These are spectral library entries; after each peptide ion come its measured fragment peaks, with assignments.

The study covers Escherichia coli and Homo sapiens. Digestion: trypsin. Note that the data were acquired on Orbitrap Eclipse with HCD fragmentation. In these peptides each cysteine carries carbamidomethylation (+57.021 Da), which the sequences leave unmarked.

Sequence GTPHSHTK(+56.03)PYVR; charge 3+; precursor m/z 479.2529
102.055 (23)
110.071 (75) "imm(H)"
112.087 (15) "imm(R-NH3)"
113.071 (31)
129.102 (133)
130.086 (40)
131.082 (47) "a2"
136.076 (30) "imm(Y)"
140.107 (182)
147.113 (52)
157.108 (13) "y1-H2O"
158.093 (15) "y1-NH3"
159.077 (34) "b2"
166.061 (28)
175.119 (111) "y1"
181.061 (14)
181.550 (30)
185.165 (554)
199.072 (16)
207.124 (16)
213.160 (237)
215.139 (48)
225.098 (41)
226.083 (15)
235.119 (89)
243.134 (57)
244.093 (16)
244.166 (14)
267.656 (33) "y4++"
273.204 (38)
274.188 (22) "y2"
297.120 (22)
299.171 (43)
303.178 (131)
315.130 (13)
342.203 (21)
357.177 (13)
359.241 (20)
363.689 (14)
372.694 (21)
387.208 (16)
387.700 (33)
412.724 (21)
414.210 (22)
420.560 (21)
420.894 (22)
422.257 (13)
426.564 (60) "y10+++"
430.218 (26)
432.221 (108)
437.251 (22) "y3"
457.243 (14)
466.721 (32)
467.579 (13)
467.913 (15)
468.242 (19)
469.764 (14) "y7-H2O++"
473.250 (36) "prec-H2O+++"
473.917 (77)
503.258 (130)
513.281 (25) "y8-H2O++"
517.279 (18) "y4-NH3"
522.286 (30) "y8++"
531.326 (14)
534.304 (234) "y4"
537.260 (16)
577.286 (13)
578.779 (31)
581.810 (38) "y9-H2O++"
587.784 (23)
590.815 (51) "y9++"
597.341 (25)
600.273 (37)
602.362 (22)
603.355 (13)
617.301 (420)
630.337 (14) "y10-H2O++"
630.837 (18) "y10-H2O++ M+1"
637.332 (21)
639.342 (48) "y10++"
654.855 (17)
659.384 (163)
669.368 (26)
684.380 (18)
717.344 (14)
718.425 (33) "y5"
728.333 (99)
729.318 (76)
732.327 (20)
742.330 (24)
746.343 (999)
757.311 (34)
795.374 (13)
819.471 (56) "y6"
823.371 (28)
853.487 (20)
859.426 (242)
956.530 (36) "y7"
1025.554 (13) "y8-H2O"
1043.562 (62) "y8"
Confidence in the match: 0.90